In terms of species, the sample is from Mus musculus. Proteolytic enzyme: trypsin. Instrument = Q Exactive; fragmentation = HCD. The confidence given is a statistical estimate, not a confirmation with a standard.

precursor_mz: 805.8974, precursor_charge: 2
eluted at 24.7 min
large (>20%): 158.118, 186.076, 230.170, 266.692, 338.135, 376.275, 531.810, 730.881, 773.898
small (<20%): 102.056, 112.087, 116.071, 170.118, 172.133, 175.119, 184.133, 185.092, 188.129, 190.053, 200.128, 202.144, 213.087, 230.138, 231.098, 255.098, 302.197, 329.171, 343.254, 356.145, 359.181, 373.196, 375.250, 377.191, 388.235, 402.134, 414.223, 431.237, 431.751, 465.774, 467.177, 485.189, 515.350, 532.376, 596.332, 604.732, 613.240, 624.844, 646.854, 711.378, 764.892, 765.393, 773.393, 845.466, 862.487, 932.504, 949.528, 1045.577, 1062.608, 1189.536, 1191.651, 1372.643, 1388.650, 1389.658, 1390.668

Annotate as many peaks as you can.
102.06 immonium E, 112.09 immonium R-NH3, 190.05 b1, 230.17 whole tag, 255.10 b2-CH4SO, 356.15 b3-CH4SO, 376.28 y1, 402.13 b3-H2O, 431.75 y5^2, 485.19 b4-CH4SO, 515.35 y2-NH3, 531.81 y7^2, 532.38 y2, 596.33 y8^2, 646.85 y9^2, 711.38 y10^2, 773.90 prec-CH4SO^2, 845.47 y5-NH3, 862.49 y5, 932.50 y6-NH3, 949.53 y6, 1045.58 y7-NH3, 1062.61 y7, 1191.65 y8

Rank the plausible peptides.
{"(ac)-M(ox)ETELSSQDRK(tmt)": 0.99}

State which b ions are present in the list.
b1.

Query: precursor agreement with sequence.
theoretical_mz=805.8983; error=-1.1 ppm.

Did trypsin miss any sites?
Cleavage did not occur after R10; the total is 1.

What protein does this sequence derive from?
Autophagy-related protein 13 (Atg13, Q91YI1), residues 1 to 11.